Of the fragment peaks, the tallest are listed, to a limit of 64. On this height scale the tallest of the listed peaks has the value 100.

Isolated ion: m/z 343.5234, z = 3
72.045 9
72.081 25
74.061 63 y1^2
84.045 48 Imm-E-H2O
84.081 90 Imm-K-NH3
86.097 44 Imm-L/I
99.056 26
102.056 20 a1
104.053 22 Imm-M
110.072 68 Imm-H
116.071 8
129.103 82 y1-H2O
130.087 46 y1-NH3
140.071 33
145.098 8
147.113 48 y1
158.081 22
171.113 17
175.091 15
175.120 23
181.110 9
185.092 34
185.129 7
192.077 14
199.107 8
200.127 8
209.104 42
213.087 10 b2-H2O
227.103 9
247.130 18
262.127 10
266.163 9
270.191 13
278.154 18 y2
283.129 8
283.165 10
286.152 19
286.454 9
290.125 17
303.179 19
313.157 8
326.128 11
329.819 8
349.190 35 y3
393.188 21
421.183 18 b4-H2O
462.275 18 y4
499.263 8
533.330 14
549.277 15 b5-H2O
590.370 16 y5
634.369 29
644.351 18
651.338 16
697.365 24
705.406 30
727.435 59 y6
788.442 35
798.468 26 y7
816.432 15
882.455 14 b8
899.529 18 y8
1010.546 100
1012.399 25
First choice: ETAHKLAMK
Reliability: secure
PTMs: none | Chemical formula: C44H77N13O13S | Calculated mass: 1027.5485 Da | Precursor mass error: -0.1 ppm | Bond coverage: 8 of 8 | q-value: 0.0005 | Source protein: Syntaxin-binding protein 6 (STXBP6, Q8NFX7) | Protein positions: 199-207 | Organism: Homo sapiens | Observed mass: 1027.548 Da | Residues the ladder does not order: none

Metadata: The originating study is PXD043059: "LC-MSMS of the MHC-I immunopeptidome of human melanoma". The origin of the sample is Homo sapiens. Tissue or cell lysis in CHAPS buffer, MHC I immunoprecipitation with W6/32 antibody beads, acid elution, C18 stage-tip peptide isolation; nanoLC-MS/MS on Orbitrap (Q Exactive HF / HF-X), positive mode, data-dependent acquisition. Sample conditions: extract: MHC class I immunoprecipitated peptides. Measurement was carried out with no protease digestion.